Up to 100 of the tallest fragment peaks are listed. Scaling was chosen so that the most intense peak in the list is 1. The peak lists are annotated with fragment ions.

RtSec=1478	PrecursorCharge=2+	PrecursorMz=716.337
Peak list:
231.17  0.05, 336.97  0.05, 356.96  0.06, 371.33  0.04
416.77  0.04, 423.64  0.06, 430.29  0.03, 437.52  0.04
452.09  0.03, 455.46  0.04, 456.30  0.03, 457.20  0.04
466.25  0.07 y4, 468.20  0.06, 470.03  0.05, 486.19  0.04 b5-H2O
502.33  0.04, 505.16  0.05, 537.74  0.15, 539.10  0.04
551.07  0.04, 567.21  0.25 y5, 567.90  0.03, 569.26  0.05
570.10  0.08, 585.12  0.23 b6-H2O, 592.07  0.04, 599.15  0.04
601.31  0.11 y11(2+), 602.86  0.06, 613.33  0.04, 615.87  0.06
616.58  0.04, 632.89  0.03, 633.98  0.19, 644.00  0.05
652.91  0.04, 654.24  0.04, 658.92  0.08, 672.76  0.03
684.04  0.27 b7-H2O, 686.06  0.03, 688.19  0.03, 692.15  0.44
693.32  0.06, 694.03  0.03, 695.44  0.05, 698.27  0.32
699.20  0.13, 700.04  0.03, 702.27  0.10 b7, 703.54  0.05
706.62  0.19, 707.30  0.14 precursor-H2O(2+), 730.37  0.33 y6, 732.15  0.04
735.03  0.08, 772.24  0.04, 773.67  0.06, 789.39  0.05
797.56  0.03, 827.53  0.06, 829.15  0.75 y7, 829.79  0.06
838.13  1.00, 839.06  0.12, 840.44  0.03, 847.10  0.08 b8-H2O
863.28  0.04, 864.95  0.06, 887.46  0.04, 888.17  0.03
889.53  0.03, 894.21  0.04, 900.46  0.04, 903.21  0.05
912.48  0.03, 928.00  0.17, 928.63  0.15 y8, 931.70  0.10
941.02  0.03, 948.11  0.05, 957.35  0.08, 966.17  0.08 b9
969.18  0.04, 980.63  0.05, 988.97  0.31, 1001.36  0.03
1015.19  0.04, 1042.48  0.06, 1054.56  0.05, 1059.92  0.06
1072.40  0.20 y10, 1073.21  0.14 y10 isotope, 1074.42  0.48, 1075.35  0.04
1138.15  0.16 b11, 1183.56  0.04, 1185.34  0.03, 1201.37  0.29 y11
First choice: TEEGSVVYTGDFK
Probability: 99%
Modified residues: none
Formula: C63H94N14O24
Monoisotopic mass: 1430.6565 Da
Share of listed intensity explained: 33%
Backbone bonds with an ion: 8 of 12
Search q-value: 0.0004
Source protein: Ribonuclease J (rnj, A0A2T5IRE2)
Location: 150-162
Taxon: Trichococcus patagoniensis
Observed mass: 1430.659 Da
Residues whose order the peaks leave open: T1-E2, G4-S5, G10-D11, F12-K13

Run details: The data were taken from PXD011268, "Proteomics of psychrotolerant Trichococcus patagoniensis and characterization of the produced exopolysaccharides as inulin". Sample: Trichococcus patagoniensis. Sample conditions: strain: DSM 18806T; material: cells; treatment: growth at 0 °C; extract: French press lysate, in-gel tryptic digest; fraction: gel slice b. Peptides were generated by digestion with trypsin. The instrument in this experiment was LTQ Orbitrap; ions were fragmented by CID. MS2 resolution: low (0.5 m/z tolerance).